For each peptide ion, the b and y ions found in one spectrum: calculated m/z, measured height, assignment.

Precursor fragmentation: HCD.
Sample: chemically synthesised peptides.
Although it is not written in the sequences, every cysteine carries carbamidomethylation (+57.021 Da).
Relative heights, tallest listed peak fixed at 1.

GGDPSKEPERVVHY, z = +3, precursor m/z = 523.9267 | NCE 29
1251.633,0.02 (b(12))
1243.643,0.01 (y(10))
1028.516,0.04 (y(8))
899.473,0.14 (y(7))
897.395,0.01 (b(9))
728.365,0.07 (y(12)^2)
694.849,0.72 (b(13)^2)
673.378,0.01 (y(5))
670.852,1.00 (y(11)^2)
626.320,0.76 (b(12)^2)
622.325,0.50 (y(10)^2)
578.809,0.21 (y(9)^2)
576.786,0.13 (b(11)^2)
542.257,0.04 (b(6))
527.252,0.07 (b(10)^2)
517.277,0.02 (y(4))
514.762,0.14 (y(8)^2)
450.240,0.60 (y(7)^2)
418.208,0.03 (y(3))
414.162,0.03 (b(5))
337.193,0.06 (y(5)^2)
327.130,0.05 (b(4))
319.140,0.28 (y(2))
230.077,0.39 (b(3))
182.081,0.70 (y(1))
115.050,0.23 (b(2))

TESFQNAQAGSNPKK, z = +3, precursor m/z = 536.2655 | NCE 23
829.453,0.02 (y(8))
778.337,0.01 (b(7))
753.371,0.07 (y(14)^2)
707.299,0.01 (b(6))
701.394,0.09 (y(7))
688.849,1.00 (y(13)^2)
645.333,0.10 (y(12)^2)
630.357,0.06 (y(6))
573.336,0.01 (y(5))
571.799,0.12 (y(11)^2)
507.770,0.05 (y(10)^2)
450.749,0.02 (y(9)^2)
351.201,0.01 (y(7)^2)
318.130,0.04 (b(3))
315.682,0.01 (y(6)^2)
231.098,0.27 (b(2))
147.113,0.01 (y(1))

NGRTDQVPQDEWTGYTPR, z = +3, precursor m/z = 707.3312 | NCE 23
1349.612,0.12 (y(11))
1240.555,0.07 (b(11))
1124.501,0.08 (y(9))
1009.474,0.06 (y(8))
996.486,0.04 (b(9))
924.911,0.02 (b(16)^2)
880.431,0.18 (y(7))
771.374,1.00 (b(7))
764.345,0.13 (b(13)^2)
724.844,0.03 (y(12)^2)
713.821,0.12 (b(12)^2)
694.352,0.32 (y(6))
675.310,0.93 (y(11)^2)
672.306,0.21 (b(6))
620.781,0.16 (b(11)^2)
593.304,0.28 (y(5))
556.260,0.07 (b(10)^2)
536.283,0.07 (y(4))
498.746,0.06 (b(9)^2)
440.719,0.04 (y(7)^2)
434.717,0.02 (b(8)^2)
386.191,0.05 (b(7)^2)
373.219,0.10 (y(3))
336.657,0.02 (b(6)^2)
272.172,0.09 (y(2))

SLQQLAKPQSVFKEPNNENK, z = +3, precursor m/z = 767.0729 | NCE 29
1530.755,0.32 (y(13))
1119.543,0.43 (y(9))
1081.600,0.12 (b(10))
1050.048,0.52 (y(18)^2)
986.018,0.54 (y(17)^2)
972.474,0.35 (y(8))
921.989,0.98 (y(16)^2)
865.447,0.71 (y(15)^2)
844.380,0.53 (y(7))
829.928,0.44 (y(14)^2)
792.941,0.16 (b(14)^2)
765.881,1.00 (y(13)^2)
715.337,1.00 (y(6))
653.325,0.10 (y(11)^2)
641.362,0.18 (b(6))
570.325,0.18 (b(5))
560.275,0.12 (y(9)^2)
486.741,0.13 (y(8)^2)
457.241,0.28 (b(4))
329.182,0.36 (b(3))
261.156,0.43 (y(2))
201.123,0.51 (b(2))
147.113,0.50 (y(1))

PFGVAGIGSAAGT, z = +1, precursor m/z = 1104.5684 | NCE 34
985.510,0.01 (b(12))
928.489,0.02 (b(11))
857.452,0.03 (b(10))
786.414,0.03 (b(9))
704.357,0.02 (y(9))
699.382,0.03 (b(8))
642.361,0.12 (b(7))
633.320,0.03 (y(8))
576.299,0.02 (y(7))
529.277,0.52 (b(6))
472.255,0.29 (b(5))
463.215,0.02 (y(6))
406.193,0.02 (y(5))
401.218,0.59 (b(4))
302.150,1.00 (b(3))
248.124,0.02 (y(3))
245.128,0.38 (b(2))
177.087,0.02 (y(2))
120.066,0.01 (y(1))

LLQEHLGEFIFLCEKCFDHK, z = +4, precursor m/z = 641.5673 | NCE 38
1383.618,0.31 (y(10))
1236.550,0.13 (y(9))
1123.466,0.69 (y(8))
1067.552,0.34 (b(9))
963.435,0.36 (y(7))
920.484,0.28 (b(8))
915.421,0.11 (y(14)^2)
834.393,0.41 (y(6))
706.298,0.51 (y(5))
692.313,0.28 (y(10)^2)
621.336,0.38 (b(5))
618.779,0.22 (y(9)^2)
562.237,0.12 (y(8)^2)
534.280,0.10 (b(9)^2)
399.199,0.09 (y(3))
311.171,0.10 (b(5)^2)
284.172,1.00 (y(2))
227.175,0.62 (b(2))
147.113,0.78 (y(1))